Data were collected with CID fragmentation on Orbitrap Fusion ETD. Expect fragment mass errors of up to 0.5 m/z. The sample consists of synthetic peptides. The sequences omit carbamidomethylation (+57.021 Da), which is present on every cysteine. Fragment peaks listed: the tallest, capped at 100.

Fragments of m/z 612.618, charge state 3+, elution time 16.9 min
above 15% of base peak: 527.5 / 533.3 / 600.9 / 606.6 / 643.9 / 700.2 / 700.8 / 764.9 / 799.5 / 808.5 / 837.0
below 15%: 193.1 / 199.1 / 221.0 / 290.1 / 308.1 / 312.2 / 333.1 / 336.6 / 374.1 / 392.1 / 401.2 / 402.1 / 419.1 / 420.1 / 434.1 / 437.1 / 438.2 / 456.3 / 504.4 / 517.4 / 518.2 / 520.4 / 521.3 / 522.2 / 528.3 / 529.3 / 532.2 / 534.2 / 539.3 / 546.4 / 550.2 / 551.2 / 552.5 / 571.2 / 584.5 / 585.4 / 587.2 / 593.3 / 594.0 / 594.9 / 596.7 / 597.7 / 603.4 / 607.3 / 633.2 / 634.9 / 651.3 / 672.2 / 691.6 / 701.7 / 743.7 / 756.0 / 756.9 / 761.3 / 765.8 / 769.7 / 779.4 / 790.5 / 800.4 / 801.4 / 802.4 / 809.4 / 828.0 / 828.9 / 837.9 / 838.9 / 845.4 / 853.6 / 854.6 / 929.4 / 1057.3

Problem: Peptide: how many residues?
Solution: It contains 16 residues.

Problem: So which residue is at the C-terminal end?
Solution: Lysine, K.

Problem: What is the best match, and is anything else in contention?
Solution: YGSELTQQQETHTGEK (0.99)

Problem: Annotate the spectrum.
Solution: 221.0 b(2); 308.1 b(3); 419.1 b(4)-H2O; 420.1 b(4)-H2O M+1; 434.1 y(4); 437.1 b(4); 438.2 b(4) M+1; 522.2 a(5); 529.3 y(9)^2+; 532.2 b(5)-H2O; 550.2 b(5); 551.2 b(5) M+1; 593.3 y(10)^2+; 606.6 p-H2O^3+; 643.9 y(11)^2+; 672.2 y(6); 700.2 y(12)^2+; 764.9 y(13)^2+; 799.5 y(14)-H2O^2+; 801.4 y(7); 802.4 y(7) M+1; 808.5 y(14)^2+; 828.0 y(15)-H2O^2+; 837.0 y(15)^2+; 845.4 b(15)^2+; 929.4 y(8)

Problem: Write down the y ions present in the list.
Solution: y4, y6, y7, y8, y9, y10, y11, y12, y13, y14 and y15.

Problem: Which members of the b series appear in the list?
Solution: b2, b3, b4, b5 and b15.

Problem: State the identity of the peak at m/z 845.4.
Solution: m/z 845.4 is identified as b(15)^2+, representing the first 15 residues (YGSELTQQQETHTGE), charge 2+.